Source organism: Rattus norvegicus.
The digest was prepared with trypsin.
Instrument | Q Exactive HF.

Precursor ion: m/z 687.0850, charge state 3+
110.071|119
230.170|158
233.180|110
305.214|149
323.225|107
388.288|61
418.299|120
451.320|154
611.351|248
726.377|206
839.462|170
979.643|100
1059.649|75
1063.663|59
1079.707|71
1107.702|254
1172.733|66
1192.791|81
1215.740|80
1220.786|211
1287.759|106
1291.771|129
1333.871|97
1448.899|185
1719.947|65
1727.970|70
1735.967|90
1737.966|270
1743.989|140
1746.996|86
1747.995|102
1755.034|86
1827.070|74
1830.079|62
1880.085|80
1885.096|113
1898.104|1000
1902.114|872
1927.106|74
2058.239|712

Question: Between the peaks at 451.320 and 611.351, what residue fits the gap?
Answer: Measured gap 160.031 versus residue mass 160.031: a match to cysteine (C) with carbamidomethylation.

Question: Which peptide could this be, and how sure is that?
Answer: [TMTpro]-LK[TMTpro]EQLLDC[Carbamidomethyl]K[TMTpro]
Certainty: confident, 99%

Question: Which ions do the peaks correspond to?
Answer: y1 (451.320), y2 (611.351), y3 (726.377), y4 (839.462), b1 (418.299), b3 (979.643), b4 (1107.702), b5 (1220.786), b6 (1333.871), b7 (1448.899), a4 (1079.707), a5 (1192.791), whole tag (305.214)

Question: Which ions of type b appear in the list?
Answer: b1, b3, b4, b5, b6 and b7.

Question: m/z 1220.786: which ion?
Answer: m/z 1220.786 is b5: the first 5 residues (LKEQL), charge 1+.

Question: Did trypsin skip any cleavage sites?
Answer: Cleavage did not occur after K2; the total is 1.